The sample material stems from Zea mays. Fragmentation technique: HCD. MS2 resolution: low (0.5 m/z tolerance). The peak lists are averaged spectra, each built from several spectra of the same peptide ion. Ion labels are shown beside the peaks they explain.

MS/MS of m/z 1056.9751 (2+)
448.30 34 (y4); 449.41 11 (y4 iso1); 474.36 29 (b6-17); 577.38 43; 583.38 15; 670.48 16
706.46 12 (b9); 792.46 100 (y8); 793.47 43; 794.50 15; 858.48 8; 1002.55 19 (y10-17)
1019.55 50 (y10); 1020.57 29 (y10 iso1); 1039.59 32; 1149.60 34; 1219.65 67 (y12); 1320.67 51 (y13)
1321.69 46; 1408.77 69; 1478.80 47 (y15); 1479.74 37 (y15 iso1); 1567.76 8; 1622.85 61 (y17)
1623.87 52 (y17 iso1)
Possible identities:
#1 AGASGFGSASTAEQVTDGADASR | very likely, 90%
PTMs: none | Calculated monoisotopic mass: 2111.9356 Da | Bonds covered: 8 of 22 | Residues whose order the peaks leave open: A1-F6, G7-S8, A12-E13, Q14-V15, T16-A19, D20-R23